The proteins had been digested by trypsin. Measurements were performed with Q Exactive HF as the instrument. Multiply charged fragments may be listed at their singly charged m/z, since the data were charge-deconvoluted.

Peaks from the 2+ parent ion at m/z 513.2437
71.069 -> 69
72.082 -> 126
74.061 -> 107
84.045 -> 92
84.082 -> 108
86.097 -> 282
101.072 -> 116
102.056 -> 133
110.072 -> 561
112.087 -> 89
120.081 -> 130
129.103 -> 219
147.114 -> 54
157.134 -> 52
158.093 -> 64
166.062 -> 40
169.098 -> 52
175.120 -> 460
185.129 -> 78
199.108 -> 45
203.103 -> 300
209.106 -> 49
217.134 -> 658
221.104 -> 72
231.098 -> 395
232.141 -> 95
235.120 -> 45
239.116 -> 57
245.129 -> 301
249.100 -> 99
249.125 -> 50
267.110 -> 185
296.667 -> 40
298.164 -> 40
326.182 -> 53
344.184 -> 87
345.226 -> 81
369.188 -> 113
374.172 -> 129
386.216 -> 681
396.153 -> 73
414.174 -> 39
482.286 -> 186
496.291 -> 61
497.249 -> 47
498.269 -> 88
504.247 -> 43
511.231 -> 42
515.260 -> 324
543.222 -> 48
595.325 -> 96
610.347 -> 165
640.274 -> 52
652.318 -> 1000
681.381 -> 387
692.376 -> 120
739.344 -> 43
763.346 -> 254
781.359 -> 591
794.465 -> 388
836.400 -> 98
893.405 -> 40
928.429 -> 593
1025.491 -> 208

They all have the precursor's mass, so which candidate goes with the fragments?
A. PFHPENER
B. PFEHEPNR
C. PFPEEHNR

(B)
Matched fragment ions of the b and y series: 4 for A, 10 for B and 4 for C.

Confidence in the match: 99%
Assignments:
ion	m/z
y5	652.318
y3	386.216
a2	217.134
y7	928.429
y6	781.359
immonium H	110.072
y1	175.120
y4	515.260
b2	245.129
y6-H2O	763.346
EH internal	267.110
immonium E	102.056
immonium F	120.081
b3	374.172
y3-NH3	369.188
EH-H2O internal	249.100
immonium E-H2O	84.045
immonium R-NH3	112.087
EHE internal	396.153
y1-NH3	158.093
EH-CO internal	239.116
b5	640.274
y4-H2O 2+	249.125
FEHE internal	543.222
y4-H2O	497.249
b4	511.231